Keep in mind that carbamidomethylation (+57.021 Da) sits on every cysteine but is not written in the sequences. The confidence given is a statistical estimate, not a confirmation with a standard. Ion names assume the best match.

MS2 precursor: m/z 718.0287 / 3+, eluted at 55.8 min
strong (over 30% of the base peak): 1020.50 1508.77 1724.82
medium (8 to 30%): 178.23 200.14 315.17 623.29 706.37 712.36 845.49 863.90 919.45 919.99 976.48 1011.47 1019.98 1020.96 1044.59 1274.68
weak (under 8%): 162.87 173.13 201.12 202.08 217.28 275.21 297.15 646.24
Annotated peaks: 275.21 = y2 | 1044.59 = y9 | 1274.68 = y11 | 1724.82 = y15 | 919.45 = y16++ | 976.48 = y17++ | 1019.98 = y18++ | 201.12 = b2 | 315.17 = b3 | 1011.47 = y18-NH3++ | 297.15 = b3-H2O | 173.13 = a2 | 202.08 = SN internal
Call: ISNLSESM[Oxidation]TEADLEELVKK (90%)
Modified residues: oxidation on M8; Elemental formula: C90H154N22O36S; Theoretical neutral mass: 2151.0617 Da; Precursor error: +1.2 ppm; Intensity explained: 57%; Protein match: Eukaryotic translation initiation factor 3 subunit G-1 (eIF3g1, Q9W4X7); Protein's organism: Drosophila melanogaster

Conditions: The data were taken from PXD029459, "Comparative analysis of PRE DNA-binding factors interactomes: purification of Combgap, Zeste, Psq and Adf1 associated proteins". The sample was taken from Drosophila melanogaster. Experimental condition: strain: S2 cells; material: nuclear extract; extract: immunoprecipitation eluate. Peptides were generated by digestion with trypsin. Acquisition was done on Orbitrap Fusion Lumos.